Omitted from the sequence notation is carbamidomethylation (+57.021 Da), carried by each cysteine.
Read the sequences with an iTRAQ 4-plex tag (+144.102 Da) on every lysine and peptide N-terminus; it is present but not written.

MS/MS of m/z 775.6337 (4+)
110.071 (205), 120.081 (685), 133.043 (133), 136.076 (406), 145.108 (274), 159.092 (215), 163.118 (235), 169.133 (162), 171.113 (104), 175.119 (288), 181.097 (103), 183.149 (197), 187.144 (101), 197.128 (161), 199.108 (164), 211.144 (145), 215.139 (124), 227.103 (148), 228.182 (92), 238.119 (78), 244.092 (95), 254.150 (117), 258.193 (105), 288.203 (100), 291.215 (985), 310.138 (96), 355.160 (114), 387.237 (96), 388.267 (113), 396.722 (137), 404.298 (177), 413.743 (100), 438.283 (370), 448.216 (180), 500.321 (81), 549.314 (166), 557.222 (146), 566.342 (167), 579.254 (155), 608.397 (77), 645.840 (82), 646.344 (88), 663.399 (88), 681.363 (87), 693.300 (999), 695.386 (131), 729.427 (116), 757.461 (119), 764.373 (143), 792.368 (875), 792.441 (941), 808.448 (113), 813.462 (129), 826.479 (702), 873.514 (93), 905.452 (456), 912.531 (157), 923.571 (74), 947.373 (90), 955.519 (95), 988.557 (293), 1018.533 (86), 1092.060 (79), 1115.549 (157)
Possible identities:
1) SSEMNVLIPTEGGDFNEFPVPEQFK	99%
Mods: only the fixed ones
Formula: C134[13C]6H211N31[15N]2O44S
Mass error: -3.0 ppm
Cleavages seen: 12 of 24
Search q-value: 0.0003
Protein match: Adenylyl cyclase-associated protein 1 (Cap1, P40124)
Protein positions: 433-457
Measured neutral mass: 3098.506 Da
Order not fixed by the main ion series: S1-E3, P9-F18, P19-V20
Marked peaks:
110.071 205 ?
120.081 685 immonium F
133.043 133 ?
136.076 406 ?
145.108 274 cleaved tag
159.092 215 ?
163.118 235 ?
169.133 162 int PV-CO
171.113 104 int PT-CO
175.119 288 ?
181.097 103 int PT-H2O
183.149 197 int IP-CO
187.144 101 ?
197.128 161 int PV
199.108 164 int PT
211.144 145 int IP
215.139 124 ?
227.103 148 int PE
228.182 92 ?
238.119 78 ?
244.092 95 int NE
254.150 117 ?
258.193 105 ?
288.203 100 ?
291.215 985 y1
310.138 96 ?
355.160 114 int PEQ
387.237 96 ?
388.267 113 ?
396.722 137 y5++
404.298 177 ?
413.743 100 ?
438.283 370 y2
448.216 180 b3
500.321 81 ?
549.314 166 y3-NH3
557.222 146 int PTEGGD
566.342 167 y3
579.254 155 b4
608.397 77 ?
645.840 82 ?
646.344 88 ?
663.399 88 ?
681.363 87 ?
693.300 999 b5
695.386 131 y4
729.427 116 ?
757.461 119 ?
764.373 143 a6
792.368 875 b6
792.441 941 y5
808.448 113 ?
813.462 129 ?
826.479 702 ?
873.514 93 ?
905.452 456 b7
912.531 157 ?
923.571 74 ?
947.373 90 ?
955.519 95 ?
988.557 293 y7
1018.533 86 b8
1092.060 79 ?
1115.549 157 ?

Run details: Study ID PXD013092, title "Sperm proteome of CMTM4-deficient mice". The sample was taken from Mus musculus. The sample: material: sperm; itraq mix: Cmtm4 knockout and wild type. Digestion enzyme: trypsin. Mass spectrometer: Q Exactive.